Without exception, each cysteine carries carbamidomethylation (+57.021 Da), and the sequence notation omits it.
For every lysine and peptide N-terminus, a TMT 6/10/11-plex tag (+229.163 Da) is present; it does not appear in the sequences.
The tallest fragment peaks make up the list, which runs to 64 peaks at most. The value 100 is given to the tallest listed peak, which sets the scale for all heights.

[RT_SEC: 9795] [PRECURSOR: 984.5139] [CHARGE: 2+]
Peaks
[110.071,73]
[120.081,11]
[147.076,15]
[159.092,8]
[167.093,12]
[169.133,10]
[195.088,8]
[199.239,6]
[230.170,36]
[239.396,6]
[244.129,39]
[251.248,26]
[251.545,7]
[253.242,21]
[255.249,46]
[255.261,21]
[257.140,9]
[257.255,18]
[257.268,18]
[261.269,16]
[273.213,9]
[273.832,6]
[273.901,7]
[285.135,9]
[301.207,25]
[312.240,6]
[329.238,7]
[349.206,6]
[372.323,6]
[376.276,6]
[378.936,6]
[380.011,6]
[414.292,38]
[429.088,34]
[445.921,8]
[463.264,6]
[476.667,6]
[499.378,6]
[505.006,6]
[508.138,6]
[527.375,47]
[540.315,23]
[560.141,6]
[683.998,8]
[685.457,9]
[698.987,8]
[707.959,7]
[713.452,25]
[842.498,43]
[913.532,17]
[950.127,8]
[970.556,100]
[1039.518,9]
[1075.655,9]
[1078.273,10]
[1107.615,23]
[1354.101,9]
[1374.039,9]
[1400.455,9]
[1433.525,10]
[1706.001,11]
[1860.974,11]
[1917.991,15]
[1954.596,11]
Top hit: ALLWEAGHFLNQDPQ (99%)
Modified residues: only the fixed ones
Elemental formula: C88[13C]4H135N22[15N]O25
Calculated monoisotopic mass: 1967.0104 Da
Error: +1.4 ppm
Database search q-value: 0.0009
Protein: Mitotic spindle positioning (A0A3Q2EB59)
Protein positions: 769-783
Residues the ladder does not order: F9-D13
Labelled peaks: {"imm(H)": 110.07, "imm(F)": 120.08, "y1": 147.08, "imm(W)": 159.09, "internal GH-CO": 167.09, "internal GH": 195.09, "cleaved tag": 230.17, "y2": 244.13, "internal HF-CO": 257.14, "a1": 273.21, "internal HF": 285.14, "b1": 301.21, "b2": 414.29, "a3": 499.38, "b3": 527.38, "a4": 685.46, "b4": 713.45, "b5": 842.50, "b6": 913.53, "b7": 970.56, "b8": 1107.62}

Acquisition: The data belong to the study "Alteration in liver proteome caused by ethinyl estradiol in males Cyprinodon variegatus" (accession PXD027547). This sample is of Cyprinodon variegatus origin. Experimental condition: run type: fraction series; material: liver; sex: male; TMT mix: 5 ethinyl estradiol 100 ng/L pools and 5 solvent control (DMSO) pools; time: 7 days exposure. Protein digestion was performed with trypsin. Instrument = LTQ Orbitrap Elite.